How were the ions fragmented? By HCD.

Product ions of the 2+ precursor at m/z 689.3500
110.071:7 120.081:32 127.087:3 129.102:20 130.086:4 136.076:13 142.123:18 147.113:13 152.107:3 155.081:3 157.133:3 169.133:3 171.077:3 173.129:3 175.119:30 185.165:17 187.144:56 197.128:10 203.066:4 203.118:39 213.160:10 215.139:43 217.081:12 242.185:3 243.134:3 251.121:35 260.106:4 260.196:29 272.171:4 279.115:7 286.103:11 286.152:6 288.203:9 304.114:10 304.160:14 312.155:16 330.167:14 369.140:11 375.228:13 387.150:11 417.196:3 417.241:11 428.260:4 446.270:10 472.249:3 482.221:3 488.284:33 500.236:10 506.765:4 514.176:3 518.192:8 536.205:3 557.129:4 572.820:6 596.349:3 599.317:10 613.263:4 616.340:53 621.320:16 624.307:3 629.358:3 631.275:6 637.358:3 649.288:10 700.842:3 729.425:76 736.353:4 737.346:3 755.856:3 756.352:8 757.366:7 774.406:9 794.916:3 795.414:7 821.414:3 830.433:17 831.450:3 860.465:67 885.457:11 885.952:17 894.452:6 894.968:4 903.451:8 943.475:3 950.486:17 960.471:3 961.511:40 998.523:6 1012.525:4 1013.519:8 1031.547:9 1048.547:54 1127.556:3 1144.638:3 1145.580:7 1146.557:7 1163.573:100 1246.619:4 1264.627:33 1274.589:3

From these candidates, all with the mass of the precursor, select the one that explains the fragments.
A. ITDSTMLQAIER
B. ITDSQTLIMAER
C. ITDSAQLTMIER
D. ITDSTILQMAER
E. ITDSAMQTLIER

ITDSTMLQAIER, choice A. Count the b and y ions that match: 15 for A, 9 for B, 11 for C, 10 for D and 10 for E.

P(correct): 90%
Ion assignments: 175.119 [y1] | 187.144 [a2] | 197.128 [b2-H2O] | 203.066 [internal-DS] | 215.139 [b2] | 217.081 [internal-TD] | 243.134 [internal-IE] | 286.103 [internal-TDS-H2O] | 286.152 [y2-H2O] | 304.114 [internal-TDS] | 304.160 [y2] | 312.155 [b3-H2O] | 330.167 [b3] | 417.196 [b4] | 417.241 [y3] | 472.249 [y8-H2O++] | 488.284 [y4] | 500.236 [b5-H2O] | 599.317 [y5-NH3] | 616.340 [y5] | 624.307 [y11-NH3++] | 631.275 [b6-H2O] | 649.288 [b6] | 729.425 [y6] | 860.465 [y7] | 961.511 [y8] | 1048.547 [y9] | 1146.557 [y10-NH3] | 1163.573 [y10] | 1246.619 [y11-H2O] | 1264.627 [y11]